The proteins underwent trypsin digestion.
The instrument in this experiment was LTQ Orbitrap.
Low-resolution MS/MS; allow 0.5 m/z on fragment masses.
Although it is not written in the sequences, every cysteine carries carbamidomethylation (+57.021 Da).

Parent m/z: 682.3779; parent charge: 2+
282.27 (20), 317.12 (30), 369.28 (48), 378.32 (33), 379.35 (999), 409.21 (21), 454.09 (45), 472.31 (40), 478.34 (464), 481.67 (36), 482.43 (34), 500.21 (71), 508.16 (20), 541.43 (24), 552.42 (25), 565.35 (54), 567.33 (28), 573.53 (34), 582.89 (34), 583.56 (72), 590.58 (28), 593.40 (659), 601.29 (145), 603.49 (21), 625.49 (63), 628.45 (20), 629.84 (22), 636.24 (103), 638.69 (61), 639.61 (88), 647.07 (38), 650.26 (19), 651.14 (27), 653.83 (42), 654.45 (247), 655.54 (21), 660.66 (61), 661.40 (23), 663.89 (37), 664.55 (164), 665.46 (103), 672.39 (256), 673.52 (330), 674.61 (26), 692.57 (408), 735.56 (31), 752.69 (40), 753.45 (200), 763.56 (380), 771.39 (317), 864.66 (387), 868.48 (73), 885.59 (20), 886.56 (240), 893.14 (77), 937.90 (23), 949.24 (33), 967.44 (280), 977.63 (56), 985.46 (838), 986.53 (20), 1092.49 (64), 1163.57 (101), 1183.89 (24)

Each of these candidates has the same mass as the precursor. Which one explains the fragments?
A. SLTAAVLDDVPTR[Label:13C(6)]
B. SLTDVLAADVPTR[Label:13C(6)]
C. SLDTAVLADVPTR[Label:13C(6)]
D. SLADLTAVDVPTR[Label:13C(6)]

(D)
Matched b and y ions by option: 10 for A, 13 for B, 11 for C and 18 for D.

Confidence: 0.99
Identified fragments: 379.35 y3; 985.46 b10; 593.40 y5; 478.34 y4; 692.57 y6; 864.66 y8; 763.56 y7; 673.52 prec-18(2+); 771.39 b8; 967.44 b10-18; 672.39 b7; 654.45 b7-18; 886.56 b9; 753.45 b8-18; 601.29 b6; 1163.57 y11; 868.48 b9-18; 500.21 b5; 1092.49 y10; 977.63 y9; 369.28 b4-18; 472.31 a5; 655.54 b7-18 M+1; 986.53 b10 M+1; 282.27 y2